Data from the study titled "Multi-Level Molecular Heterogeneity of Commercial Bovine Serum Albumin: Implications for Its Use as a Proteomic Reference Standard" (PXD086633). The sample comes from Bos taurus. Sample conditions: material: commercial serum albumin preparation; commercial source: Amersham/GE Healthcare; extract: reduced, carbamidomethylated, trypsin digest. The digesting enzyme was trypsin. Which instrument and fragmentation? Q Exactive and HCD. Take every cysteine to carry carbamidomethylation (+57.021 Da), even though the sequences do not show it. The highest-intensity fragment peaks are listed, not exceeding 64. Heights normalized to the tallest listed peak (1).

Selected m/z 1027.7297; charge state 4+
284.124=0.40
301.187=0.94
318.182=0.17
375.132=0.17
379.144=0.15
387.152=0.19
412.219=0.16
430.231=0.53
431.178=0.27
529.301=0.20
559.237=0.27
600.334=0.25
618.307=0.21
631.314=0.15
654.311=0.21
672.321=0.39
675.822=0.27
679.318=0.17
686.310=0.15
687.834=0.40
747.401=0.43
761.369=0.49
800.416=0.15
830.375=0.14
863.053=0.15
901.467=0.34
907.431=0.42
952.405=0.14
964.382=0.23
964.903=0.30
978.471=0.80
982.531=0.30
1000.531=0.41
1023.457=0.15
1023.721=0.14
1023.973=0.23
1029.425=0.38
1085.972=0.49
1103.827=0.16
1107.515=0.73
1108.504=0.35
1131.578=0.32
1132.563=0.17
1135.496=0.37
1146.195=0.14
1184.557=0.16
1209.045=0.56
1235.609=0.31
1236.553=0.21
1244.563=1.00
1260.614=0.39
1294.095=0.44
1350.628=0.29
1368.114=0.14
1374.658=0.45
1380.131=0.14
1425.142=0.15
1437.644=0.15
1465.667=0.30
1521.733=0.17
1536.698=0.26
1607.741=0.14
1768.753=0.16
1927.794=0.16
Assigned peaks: {"284.124": "b3-H2O", "301.187": "y3", "318.182": "int FVA", "375.132": "int MEN", "379.144": "int ACF", "387.152": "int EEQ", "412.219": "y4-H2O", "430.231": "y4", "431.178": "b4", "529.301": "y5", "559.237": "b5", "600.334": "y6", "618.307": "y11^2+", "654.311": "b6-H2O", "672.321": "b6", "675.822": "y12^2+", "679.318": "b12-NH3^2+", "687.834": "b12^2+", "747.401": "y7", "761.369": "b13^2+", "800.416": "b7", "863.053": "y23^3+", "901.467": "b8", "907.431": "y8", "978.471": "y9", "982.531": "b9-H2O", "1000.531": "b9", "1023.457": "prec-NH3^4+", "1085.972": "y19^2+", "1107.515": "y10", "1131.578": "b10", "1135.496": "y20^2+", "1146.195": "y30^3+", "1209.045": "y21^2+", "1235.609": "y11", "1244.563": "y22^2+", "1260.614": "b11", "1294.095": "y23^2+", "1350.628": "y12", "1374.658": "b12", "1465.667": "y13", "1521.733": "b13", "1536.698": "y14", "1607.741": "y15", "1927.794": "y17"}
Peptide: ATEEQLKTVMENFVAFVDKCCAADDKEACFAVEGPK
How sure: 99%
Mods: only the fixed ones
Bonds covered: 28 of 35
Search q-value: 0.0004
Protein: Albumin (ALB, P02769)
Species: Bos taurus